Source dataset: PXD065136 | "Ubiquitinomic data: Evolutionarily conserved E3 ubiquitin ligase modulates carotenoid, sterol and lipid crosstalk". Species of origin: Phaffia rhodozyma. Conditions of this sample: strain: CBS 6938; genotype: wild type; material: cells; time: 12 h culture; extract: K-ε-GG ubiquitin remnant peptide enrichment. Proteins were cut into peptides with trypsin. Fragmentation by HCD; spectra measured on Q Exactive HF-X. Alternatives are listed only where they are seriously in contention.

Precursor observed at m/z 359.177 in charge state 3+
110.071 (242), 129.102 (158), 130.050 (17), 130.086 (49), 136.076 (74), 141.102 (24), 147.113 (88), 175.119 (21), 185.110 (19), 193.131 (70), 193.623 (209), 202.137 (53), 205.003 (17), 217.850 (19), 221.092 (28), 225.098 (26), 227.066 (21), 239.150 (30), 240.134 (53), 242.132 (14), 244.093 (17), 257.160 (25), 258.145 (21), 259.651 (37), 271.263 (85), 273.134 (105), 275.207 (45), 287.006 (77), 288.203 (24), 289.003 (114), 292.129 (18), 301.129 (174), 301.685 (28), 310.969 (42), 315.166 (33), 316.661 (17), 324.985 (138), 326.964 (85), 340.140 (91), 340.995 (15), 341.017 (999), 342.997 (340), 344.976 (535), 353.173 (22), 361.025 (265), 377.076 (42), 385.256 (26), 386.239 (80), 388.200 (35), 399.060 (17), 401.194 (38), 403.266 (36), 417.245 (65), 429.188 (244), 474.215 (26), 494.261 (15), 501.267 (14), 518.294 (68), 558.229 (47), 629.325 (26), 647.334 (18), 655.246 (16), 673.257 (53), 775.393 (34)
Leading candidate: HYGAEDQKK
How sure: 99%
Also possible: n/a
Modifications: none | Chemical formula: C46H70N14O16 | Calculated monoisotopic mass: 1074.5094 Da | Organism: Phaffia rhodozyma
Peak annotations:
ion	m/z
y1	147.113
y2	275.207
y3	403.266
y3++	202.137
y4	518.294
y4++	259.651
y5	647.334
y7	775.393
y7++	388.200
b2	301.129
b4	429.188
b5	558.229
b6	673.257
y1-H2O	129.102
y1-NH3	130.086
y3-H2O	385.256
y3-NH3	386.239
y3-NH3++	193.623
y4-NH3	501.267
y5-H2O	629.325
y5-H2O++	315.166
b3-H2O	340.140
b6-H2O	655.246
a2	273.134
a4	401.194
prec-H2O+++	353.173
int. YGA	292.129
Imm-H	110.071
Imm-Y	136.076